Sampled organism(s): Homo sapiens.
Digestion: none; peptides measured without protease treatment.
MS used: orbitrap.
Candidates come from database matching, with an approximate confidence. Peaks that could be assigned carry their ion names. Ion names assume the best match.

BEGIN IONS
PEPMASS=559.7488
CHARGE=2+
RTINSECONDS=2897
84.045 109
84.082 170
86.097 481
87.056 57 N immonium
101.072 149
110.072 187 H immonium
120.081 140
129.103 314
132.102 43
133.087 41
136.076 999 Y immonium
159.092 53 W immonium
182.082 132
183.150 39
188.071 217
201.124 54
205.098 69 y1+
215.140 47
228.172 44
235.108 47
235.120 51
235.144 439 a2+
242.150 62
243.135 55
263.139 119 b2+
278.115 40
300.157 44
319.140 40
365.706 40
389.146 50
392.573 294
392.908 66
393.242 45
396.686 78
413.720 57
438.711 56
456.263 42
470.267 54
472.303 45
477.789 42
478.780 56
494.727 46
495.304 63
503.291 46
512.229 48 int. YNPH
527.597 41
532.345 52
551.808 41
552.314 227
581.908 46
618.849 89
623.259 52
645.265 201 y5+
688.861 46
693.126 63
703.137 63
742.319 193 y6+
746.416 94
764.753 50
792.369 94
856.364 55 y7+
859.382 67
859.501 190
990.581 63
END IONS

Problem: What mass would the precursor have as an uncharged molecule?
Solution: It is 1117.483 Da, since (m/z − 1.00728) × 2 gives that value.

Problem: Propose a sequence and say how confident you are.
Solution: VYNPHSDTW, probability 0.98

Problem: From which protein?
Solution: Actin-binding protein IPP (IPP, Q9Y573), residues 558 to 566.

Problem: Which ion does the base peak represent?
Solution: m/z: 136.076 | Ion: Y immonium | Description: the immonium ion of tyrosine

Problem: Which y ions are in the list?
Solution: y1, y5, y6 and y7.